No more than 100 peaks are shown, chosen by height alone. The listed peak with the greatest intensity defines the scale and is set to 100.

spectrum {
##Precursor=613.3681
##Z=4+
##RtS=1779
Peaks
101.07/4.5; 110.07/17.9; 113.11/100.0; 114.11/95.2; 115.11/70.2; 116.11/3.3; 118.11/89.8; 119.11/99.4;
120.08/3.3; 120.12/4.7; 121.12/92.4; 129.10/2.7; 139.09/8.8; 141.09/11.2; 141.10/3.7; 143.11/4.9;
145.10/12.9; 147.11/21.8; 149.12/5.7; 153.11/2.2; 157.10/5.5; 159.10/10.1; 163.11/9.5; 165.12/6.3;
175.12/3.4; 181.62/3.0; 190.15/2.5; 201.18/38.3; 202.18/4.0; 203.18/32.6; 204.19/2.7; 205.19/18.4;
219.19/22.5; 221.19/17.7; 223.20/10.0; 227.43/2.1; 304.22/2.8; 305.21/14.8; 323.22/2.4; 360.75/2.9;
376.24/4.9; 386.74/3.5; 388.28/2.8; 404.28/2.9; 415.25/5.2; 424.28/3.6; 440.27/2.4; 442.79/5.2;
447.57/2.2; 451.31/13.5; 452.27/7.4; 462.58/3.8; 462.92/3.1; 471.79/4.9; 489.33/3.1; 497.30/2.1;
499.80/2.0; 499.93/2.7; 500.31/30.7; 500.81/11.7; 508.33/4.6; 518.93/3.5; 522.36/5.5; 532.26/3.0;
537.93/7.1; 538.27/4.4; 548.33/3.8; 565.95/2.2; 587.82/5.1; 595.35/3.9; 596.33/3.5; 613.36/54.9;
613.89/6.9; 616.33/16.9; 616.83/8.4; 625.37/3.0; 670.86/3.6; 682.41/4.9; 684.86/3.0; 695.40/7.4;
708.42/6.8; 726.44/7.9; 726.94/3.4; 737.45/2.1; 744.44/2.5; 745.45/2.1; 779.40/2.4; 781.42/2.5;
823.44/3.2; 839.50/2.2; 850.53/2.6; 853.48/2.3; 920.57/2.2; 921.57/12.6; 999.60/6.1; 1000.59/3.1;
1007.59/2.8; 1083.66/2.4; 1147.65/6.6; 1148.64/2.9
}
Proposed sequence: [+304.2054]-FK[+304.2054]DPVK[+304.2054]DGEAK[+304.2054] 98%
Modifications: an iTRAQ 8-plex tag on the N-terminus, an iTRAQ 8-plex tag on K2, an iTRAQ 8-plex tag on K6 and an iTRAQ 8-plex tag on K11
Chemical formula: C83[13C]28H184N26[15N]4O30
Calculated mass: 2449.4615 Da
Error: -7.4 ppm
Share of listed intensity explained: 56%
Cleavages seen: 7 of 10
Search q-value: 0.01
From protein: V-type proton ATPase catalytic subunit A (ATP6V1A, A0A452FE38)
Location: 587-597
Neutral mass: 2449.443 Da
Order taken from the database: F1-K2, V5-K6, G8-E9
Annotated peaks: 451.31 is y1, 522.36 is y2, 708.42 is y4, 823.44 is y5, 452.27 is y7³⁺, 726.44 is y8²⁺, 442.79 is b2²⁺, 999.60 is b3, 500.31 is b3²⁺, 1000.59 is b10²⁺, 424.28 is a1, 305.21 is whole tag, 113.11 is tag reporter, 114.11 is tag reporter, 115.11 is tag reporter, 116.11 is tag reporter, 118.11 is tag reporter, 119.11 is tag reporter, 120.12 is tag reporter, 121.12 is tag reporter, 500.81 is b3²⁺ M+1, 726.94 is y8²⁺ M+1

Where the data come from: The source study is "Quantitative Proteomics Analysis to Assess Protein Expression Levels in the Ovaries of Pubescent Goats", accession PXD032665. The sample was obtained from Capra hircus. Sample details: strain: Anhui white goat; material: ovary; itraq mix: prepubertal and pubertal ovaries. The proteins were cleaved with trypsin. The data come from Q Exactive HF.